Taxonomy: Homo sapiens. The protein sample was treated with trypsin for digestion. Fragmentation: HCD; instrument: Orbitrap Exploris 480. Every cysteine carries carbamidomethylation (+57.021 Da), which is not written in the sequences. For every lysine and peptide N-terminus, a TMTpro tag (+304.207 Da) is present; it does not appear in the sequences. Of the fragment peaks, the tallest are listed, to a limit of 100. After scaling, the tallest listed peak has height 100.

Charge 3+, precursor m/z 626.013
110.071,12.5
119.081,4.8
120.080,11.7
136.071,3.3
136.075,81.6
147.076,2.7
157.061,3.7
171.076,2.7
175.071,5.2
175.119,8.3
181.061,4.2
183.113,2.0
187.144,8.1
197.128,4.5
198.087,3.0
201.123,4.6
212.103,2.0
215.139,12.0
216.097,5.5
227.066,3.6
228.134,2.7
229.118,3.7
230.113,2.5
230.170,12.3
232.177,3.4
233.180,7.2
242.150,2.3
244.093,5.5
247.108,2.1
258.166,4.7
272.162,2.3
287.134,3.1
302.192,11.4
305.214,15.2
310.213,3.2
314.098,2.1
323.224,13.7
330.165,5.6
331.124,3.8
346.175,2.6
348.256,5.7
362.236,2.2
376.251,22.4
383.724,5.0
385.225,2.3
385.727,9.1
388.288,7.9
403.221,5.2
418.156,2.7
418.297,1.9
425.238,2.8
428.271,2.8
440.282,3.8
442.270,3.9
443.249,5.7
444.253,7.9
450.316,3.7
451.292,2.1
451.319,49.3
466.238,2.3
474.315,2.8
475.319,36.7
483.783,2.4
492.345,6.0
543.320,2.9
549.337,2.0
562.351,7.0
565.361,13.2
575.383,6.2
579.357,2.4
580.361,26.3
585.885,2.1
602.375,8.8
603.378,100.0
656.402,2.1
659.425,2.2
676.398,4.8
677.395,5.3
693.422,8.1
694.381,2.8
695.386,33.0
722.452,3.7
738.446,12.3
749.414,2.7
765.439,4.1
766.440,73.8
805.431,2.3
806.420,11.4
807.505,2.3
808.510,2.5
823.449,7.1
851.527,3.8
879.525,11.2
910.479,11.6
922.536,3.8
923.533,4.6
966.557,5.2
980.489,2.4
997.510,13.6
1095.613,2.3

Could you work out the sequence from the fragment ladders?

The precursor, m/z 626.013 with charge state 3+, has neutral mass 1875.017 Da.

y series, reading in from the C-terminus, initial value water plus a proton (19.018):
y1 451.319: +432.301 = K(+304.21)
y2 580.361: +129.042 = E
y3 695.386: +115.025 = D
y4 823.449: +128.063 = Q
y5 910.479: +87.030 = S
y6 997.510: +87.031 = S
From the final y ion to the whole peptide (MH+): 878.51 = a gap that this step does not resolve

In the b series, reading runs from the N-terminus and begins at a proton (1.007):
b1 376.251: +375.244 = A with the terminal +304.21
b2 475.319: +99.068 = V
b3 603.378: +128.059 = Q
b4 766.440: +163.062 = Y
b5 879.525: +113.085 = L/I
b6 966.557: +87.032 = S

Peptide match AVQYLSSQDEK; calc. mass 1875.023 Da. The ladders do not distinguish L from I.

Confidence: 99%
Assignments:
immonium Y: 136.075
int SS-CO: 147.076
int SS-H2O: 157.061
int SS: 175.071
int LS-H2O: 183.113
int SQ-H2O: 198.087
int LS: 201.123
int SQ: 216.097
int VQ: 228.134
int QD: 244.093
tag ion: 305.214
int SQD: 331.124
a1: 348.256
b1: 376.251
y4-H2O^2: 403.221
int SSQD: 418.156
y1: 451.319
b2: 475.319
y2-H2O: 562.351
a3: 575.383
y2: 580.361
b3: 603.378
y3: 695.386
a4: 738.446
b4-NH3: 749.414
b4: 766.440
y4-H2O: 805.431
y4-NH3: 806.420
y4: 823.449
a5: 851.527
b5: 879.525
y5: 910.479
b6: 966.557
y6-NH3: 980.489
y6: 997.510